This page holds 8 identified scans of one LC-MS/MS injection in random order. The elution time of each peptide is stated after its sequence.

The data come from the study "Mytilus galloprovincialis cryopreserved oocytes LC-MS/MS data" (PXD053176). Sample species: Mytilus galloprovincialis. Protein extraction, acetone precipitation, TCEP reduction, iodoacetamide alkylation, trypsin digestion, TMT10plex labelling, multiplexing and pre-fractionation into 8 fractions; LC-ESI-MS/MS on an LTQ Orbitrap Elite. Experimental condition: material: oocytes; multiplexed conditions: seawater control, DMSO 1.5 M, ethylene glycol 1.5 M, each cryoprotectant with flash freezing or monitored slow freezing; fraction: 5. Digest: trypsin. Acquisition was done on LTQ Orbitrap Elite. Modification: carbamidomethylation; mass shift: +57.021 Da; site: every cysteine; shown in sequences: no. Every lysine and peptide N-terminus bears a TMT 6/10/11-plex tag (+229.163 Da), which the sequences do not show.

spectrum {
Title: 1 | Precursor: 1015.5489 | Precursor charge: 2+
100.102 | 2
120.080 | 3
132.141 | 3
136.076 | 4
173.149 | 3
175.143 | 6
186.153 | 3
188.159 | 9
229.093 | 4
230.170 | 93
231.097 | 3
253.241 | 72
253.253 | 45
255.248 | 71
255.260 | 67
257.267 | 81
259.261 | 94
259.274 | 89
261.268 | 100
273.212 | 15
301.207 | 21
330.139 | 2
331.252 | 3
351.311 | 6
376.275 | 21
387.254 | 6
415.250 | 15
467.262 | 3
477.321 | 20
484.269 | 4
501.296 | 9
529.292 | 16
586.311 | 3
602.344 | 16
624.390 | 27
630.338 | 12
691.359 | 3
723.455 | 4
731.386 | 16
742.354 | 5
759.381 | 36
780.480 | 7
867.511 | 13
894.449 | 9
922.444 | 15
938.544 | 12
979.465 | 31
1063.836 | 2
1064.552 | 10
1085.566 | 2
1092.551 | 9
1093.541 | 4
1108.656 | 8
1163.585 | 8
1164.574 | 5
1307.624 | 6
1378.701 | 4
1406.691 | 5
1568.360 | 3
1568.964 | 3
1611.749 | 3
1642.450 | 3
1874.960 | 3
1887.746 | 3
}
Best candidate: ANNTEYGLASGVFTK (99%)
Fragment ions:
mz,ion
120.080,F immonium
136.076,Y immonium
230.170,tag ion
273.212,a1
301.207,b1
330.139,int. NNT
376.275,y1
387.254,a2
415.250,b2
477.321,y2
501.296,a3
529.292,b3
602.344,a4
624.390,y3
630.338,b4
723.455,y4
731.386,a5
742.354,b5-NH3
759.381,b5
780.480,y5
867.511,y6
894.449,a6
922.444,b6
938.544,y7
979.465,b7
1064.552,a8
1092.551,b8
1108.656,y9
1163.585,b9
Eluted at 128.9 min

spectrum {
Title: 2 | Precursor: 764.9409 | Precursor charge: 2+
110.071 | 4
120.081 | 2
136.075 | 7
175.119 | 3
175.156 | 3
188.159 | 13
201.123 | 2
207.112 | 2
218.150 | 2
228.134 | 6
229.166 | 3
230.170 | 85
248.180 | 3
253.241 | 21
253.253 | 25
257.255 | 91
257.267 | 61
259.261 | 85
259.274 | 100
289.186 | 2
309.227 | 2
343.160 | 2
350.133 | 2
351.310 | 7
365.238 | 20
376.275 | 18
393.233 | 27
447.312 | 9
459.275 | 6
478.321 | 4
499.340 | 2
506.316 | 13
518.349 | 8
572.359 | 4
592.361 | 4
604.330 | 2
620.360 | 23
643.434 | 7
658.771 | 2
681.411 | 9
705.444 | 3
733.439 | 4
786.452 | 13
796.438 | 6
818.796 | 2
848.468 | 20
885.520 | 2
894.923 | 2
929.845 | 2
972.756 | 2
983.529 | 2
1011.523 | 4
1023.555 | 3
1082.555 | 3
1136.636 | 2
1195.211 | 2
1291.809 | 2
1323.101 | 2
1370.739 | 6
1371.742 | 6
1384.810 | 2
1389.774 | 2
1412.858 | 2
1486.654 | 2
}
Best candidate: YLNIDYAAK (99%)
Fragment ions:
mz,ion
136.075,Y immonium
230.170,tag ion
343.160,int. NID
350.133,int. DYA
365.238,a1
376.275,y1
393.233,b1
447.312,y2
478.321,a2
506.316,b2
518.349,y3
592.361,a3
620.360,b3
681.411,y4
705.444,a4
733.439,b4
796.438,y5
848.468,b5
1011.523,b6
1023.555,y7
1082.555,b7
1136.636,y8
Eluted at 124.6 min

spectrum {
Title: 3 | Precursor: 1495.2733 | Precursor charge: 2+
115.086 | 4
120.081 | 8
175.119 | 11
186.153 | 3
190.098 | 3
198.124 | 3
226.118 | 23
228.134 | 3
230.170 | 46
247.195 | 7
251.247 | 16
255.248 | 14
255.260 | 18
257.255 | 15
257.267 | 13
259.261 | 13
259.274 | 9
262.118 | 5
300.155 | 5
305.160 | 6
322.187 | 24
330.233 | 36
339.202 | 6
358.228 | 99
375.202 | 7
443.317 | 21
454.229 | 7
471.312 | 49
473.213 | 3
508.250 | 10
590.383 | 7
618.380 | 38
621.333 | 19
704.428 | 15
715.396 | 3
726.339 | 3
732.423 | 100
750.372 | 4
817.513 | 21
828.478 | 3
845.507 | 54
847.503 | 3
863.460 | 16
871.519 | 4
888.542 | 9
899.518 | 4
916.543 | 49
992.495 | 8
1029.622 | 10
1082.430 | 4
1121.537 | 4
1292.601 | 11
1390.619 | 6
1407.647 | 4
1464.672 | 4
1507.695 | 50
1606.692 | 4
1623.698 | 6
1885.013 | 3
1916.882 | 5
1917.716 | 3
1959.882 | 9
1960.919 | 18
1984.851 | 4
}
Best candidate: QIFNLAIPQIDTNGNEELEIGEFR (99%)
Fragment ions:
mz,ion
120.081,F immonium
175.119,y1
198.124,int. PQ-CO
226.118,int. PQ
228.134,int. NL
230.170,tag ion
262.118,int. FN
300.155,int. EIG
305.160,y2-NH3
322.187,y2
330.233,a1
339.202,int. IPQ
358.228,b1
375.202,int. IFN
443.317,a2
454.229,int. PQID
471.312,b2
508.250,y4
590.383,a3
618.380,b3
621.333,y5
704.428,a4
715.396,b4-NH3
732.423,b4
750.372,y6
817.513,a5
828.478,b5-NH3
845.507,b5
863.460,y7
888.542,a6
899.518,b6-NH3
916.543,b6
992.495,y8
1029.622,b7
1121.537,y9
1292.601,y11
1507.695,y13
1960.919,y17
Eluted at 194.6 min

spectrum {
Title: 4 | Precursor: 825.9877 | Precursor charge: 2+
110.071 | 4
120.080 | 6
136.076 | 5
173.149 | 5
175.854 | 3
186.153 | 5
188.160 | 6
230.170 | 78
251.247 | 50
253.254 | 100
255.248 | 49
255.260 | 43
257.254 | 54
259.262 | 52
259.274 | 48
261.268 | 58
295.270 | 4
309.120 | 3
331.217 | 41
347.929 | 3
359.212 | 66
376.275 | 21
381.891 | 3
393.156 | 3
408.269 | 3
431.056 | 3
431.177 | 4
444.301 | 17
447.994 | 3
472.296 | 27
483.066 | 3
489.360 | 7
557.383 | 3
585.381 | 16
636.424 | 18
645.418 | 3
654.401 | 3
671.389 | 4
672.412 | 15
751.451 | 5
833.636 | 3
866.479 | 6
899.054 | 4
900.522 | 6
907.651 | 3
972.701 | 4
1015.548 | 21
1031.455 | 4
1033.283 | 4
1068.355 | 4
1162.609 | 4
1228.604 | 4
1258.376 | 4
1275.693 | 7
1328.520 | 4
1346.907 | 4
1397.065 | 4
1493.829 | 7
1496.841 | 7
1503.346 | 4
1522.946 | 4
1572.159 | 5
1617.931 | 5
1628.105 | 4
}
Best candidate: EILSLDDFLK (99%)
Fragment ions:
mz,ion
120.080,F immonium
230.170,tag ion
331.217,a1
359.212,b1
376.275,y1
431.177,int. SLDD
444.301,a2
472.296,b2
489.360,y2
557.383,a3
585.381,b3
636.424,y3
654.401,b4-H2O
672.412,b4
751.451,y4
866.479,y5
900.522,b6
1015.548,b7
1162.609,b8
1275.693,b9
Eluted at 180.2 min

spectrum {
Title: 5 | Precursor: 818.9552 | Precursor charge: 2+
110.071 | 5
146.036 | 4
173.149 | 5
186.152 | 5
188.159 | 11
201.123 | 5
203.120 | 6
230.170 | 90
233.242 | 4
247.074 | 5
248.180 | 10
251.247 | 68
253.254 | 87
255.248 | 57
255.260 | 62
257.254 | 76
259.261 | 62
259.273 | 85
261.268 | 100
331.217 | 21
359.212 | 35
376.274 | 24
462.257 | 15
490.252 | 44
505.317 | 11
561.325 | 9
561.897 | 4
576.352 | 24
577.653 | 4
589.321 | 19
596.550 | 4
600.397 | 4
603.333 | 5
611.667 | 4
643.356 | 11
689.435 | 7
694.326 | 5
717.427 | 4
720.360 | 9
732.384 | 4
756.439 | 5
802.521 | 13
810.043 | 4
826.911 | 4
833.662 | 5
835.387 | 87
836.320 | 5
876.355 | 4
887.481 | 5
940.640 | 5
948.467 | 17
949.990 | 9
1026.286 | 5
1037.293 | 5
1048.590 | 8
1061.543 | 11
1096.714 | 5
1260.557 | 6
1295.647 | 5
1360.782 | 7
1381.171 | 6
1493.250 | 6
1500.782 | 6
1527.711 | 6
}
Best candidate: EMVMDLLAEK (99%)
Fragment ions:
mz,ion
230.170,tag ion
331.217,a1
359.212,b1
376.274,y1
462.257,a2
490.252,b2
505.317,y2
561.325,a3
576.352,y3
589.321,b3
689.435,y4
720.360,b4
802.521,y5
835.387,b5
948.467,b6
1048.590,y7
Eluted at 161.9 min

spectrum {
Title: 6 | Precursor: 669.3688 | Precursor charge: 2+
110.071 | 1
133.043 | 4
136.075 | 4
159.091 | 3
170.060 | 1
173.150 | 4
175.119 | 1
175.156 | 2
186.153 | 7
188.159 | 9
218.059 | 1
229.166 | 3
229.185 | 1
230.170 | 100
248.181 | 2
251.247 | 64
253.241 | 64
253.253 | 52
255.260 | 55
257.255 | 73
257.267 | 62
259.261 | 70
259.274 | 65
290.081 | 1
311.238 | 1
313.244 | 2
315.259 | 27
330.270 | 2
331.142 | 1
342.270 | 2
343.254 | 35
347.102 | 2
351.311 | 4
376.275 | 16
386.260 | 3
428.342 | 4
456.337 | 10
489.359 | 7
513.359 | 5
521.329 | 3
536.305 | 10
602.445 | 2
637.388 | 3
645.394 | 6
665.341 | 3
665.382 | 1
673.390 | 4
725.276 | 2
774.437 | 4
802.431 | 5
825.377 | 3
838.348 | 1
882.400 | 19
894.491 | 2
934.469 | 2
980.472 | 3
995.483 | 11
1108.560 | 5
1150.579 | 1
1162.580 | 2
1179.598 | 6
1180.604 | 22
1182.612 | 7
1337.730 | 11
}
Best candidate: LIGCECK (99%)
Fragment ions:
mz,ion
133.043,C(cam) immonium
230.170,tag ion
315.259,a1
343.254,b1
376.275,y1
428.342,a2
456.337,b2
513.359,b3
536.305,y2
645.394,a4
665.341,y3
673.390,b4
774.437,a5
802.431,b5
825.377,y4
882.400,y5
995.483,y6
1337.730,precursor
Eluted at 93.0 min

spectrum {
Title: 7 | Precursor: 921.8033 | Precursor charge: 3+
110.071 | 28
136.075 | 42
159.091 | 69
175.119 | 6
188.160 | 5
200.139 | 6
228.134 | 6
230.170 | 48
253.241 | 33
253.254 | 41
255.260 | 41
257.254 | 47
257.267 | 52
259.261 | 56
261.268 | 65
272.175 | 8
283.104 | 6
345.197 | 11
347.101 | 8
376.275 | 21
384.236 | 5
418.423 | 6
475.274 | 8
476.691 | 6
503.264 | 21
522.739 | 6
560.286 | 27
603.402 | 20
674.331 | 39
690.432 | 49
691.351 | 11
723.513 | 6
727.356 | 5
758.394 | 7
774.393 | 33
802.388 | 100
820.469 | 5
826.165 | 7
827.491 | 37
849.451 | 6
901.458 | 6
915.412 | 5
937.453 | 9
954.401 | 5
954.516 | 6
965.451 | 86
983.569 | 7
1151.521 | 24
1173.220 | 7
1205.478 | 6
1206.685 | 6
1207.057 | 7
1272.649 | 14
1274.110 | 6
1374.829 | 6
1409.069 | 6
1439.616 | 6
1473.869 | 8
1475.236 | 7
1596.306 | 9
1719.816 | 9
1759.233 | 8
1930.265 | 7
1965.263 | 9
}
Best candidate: DSAGNQYWLNICEGVHSNLK (99%)
Fragment ions:
mz,ion
110.071,H immonium
136.075,Y immonium
159.091,W immonium
200.139,int. LN-CO
228.134,int. LN
230.170,tag ion
345.197,b1
347.101,int. CEG
376.275,y1
475.274,a3
503.264,b3
560.286,b4
603.402,y3
674.331,b5
690.432,y4
774.393,a6
802.388,b6
827.491,y5
937.453,a7
965.451,b7
1151.521,b8
1272.649,y9
Eluted at 132.6 min

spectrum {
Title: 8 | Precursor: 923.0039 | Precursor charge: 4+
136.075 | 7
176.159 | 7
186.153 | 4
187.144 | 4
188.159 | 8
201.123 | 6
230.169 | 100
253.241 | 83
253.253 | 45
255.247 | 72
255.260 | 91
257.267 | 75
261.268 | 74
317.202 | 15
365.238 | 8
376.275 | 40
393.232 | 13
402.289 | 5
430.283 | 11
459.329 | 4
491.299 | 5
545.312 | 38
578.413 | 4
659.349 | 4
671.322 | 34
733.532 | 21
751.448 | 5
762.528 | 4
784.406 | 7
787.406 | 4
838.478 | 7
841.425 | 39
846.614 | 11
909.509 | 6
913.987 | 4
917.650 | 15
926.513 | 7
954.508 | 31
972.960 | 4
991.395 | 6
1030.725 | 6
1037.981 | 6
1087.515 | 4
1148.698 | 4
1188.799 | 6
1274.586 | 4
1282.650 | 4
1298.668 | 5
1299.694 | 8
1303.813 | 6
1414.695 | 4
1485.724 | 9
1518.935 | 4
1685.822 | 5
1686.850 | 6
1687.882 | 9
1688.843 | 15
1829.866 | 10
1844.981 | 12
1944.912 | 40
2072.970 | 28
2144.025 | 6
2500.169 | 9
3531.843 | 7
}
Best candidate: YYDLGLPYRDQTDDQVTIDSALAIKK (99%)
Fragment ions:
mz,ion
136.075,Y immonium
230.169,tag ion
365.238,a1
376.275,y1
393.232,b1
459.329,y4^2+
671.322,b3
733.532,y2
784.406,b4
841.425,b5
846.614,y3
917.650,y4
926.513,a6
954.508,b6
972.960,b14^2+
1030.725,y5
1188.799,y7
1829.866,b13
1944.912,b14
2072.970,b15
Eluted at 154.3 min